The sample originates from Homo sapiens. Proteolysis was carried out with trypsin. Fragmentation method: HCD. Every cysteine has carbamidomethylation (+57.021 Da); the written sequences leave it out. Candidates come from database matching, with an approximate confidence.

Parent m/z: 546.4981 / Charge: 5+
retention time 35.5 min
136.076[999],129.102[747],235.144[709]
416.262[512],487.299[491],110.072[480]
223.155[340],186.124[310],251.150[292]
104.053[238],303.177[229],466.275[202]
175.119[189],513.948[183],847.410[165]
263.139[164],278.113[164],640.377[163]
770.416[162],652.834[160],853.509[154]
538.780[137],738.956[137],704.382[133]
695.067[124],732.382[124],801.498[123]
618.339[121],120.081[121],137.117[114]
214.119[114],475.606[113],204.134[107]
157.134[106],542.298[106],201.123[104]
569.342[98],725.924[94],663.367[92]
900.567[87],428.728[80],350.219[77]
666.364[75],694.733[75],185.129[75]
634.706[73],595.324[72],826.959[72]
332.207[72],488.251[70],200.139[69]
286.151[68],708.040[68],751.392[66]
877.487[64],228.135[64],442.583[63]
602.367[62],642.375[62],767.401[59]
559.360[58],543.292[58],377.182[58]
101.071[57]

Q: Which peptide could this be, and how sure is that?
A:
* HIVKEFKRETGVDLTKDNMALQR [0.99]

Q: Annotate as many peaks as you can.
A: 416.262 [y3], 487.299 [y4], 110.072 [imm H], 223.155 [a2], 251.150 [b2], 104.053 [imm M], 303.177 [y2], 175.119 [y1], 513.948 [b13(3+)], 847.410 [y7], 770.416 [b13(2+)], 652.834 [y11(2+)], 538.780 [y9(2+)], 704.382 [b18(3+)], 732.382 [y6], 618.339 [y5], 120.081 [imm F], 475.606 [b12(3+)], 157.134 [internal AL-CO], 663.367 [b11(2+)], 350.219 [b3], 666.364 [b17(3+)], 185.129 [internal AL], 595.324 [y10(2+)], 826.959 [b14(2+)], 332.207 [b3-H2O], 488.251 [y8(2+)], 286.151 [y2-NH3], 708.040 [y18(3+)], 877.487 [b15(2+)], 442.583 [b11(3+)], 101.071 [imm Q]

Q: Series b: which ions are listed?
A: b2, b3, b11, b12, b13, b14, b15, b17 and b18.

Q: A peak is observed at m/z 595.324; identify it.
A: It is y10(2+) at m/z 595.324: the last 10 residues (LTKDNMALQR), charge 2+.